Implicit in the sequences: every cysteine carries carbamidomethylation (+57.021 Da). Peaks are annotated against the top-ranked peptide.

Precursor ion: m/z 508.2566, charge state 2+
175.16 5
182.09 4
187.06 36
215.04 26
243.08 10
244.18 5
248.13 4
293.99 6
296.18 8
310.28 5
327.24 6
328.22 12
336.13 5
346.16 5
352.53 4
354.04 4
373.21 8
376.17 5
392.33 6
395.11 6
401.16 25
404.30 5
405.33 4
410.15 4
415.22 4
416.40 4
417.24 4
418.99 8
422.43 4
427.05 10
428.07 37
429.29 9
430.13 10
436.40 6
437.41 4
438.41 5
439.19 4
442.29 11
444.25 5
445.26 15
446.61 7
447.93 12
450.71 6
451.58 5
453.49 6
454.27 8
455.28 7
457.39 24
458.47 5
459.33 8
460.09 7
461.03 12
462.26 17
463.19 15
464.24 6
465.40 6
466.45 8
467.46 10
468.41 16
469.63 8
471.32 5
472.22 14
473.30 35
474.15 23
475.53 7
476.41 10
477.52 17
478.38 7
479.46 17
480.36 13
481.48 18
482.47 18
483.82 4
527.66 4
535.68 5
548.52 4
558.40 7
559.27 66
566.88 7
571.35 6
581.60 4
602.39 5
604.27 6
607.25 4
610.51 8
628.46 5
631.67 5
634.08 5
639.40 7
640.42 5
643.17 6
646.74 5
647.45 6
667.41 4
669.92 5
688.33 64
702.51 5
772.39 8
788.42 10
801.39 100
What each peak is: y1 +R 175.16; y2 +S(-h2o) 244.18; y3 +E 373.21; y5 +GE 559.27; y6 +E 688.33; y7 +L 801.39; y7++ 401.16; b2 +TL 215.04; b3 +L 328.22; b4 +E 457.39; b7 +GEE 772.39; b3-H2O 310.28; a2 187.06; b4 isotope 458.47
Potential peptides:
1) TLLEGEES(-h2o)R	80%
Measured neutral mass: 1014.499 Da

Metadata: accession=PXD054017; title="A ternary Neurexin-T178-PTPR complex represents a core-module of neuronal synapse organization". The study covers Mus musculus and Rattus norvegicus. Sample conditions: material: brain membrane fraction; genotype: HA-CBLN1 knock-in; treatment: affinity purification with anti-HA-CBLN1; method: Orbitrap Elite, CID top10. Cleaved with trypsin. Low-resolution MS/MS; allow 0.5 m/z on fragment masses.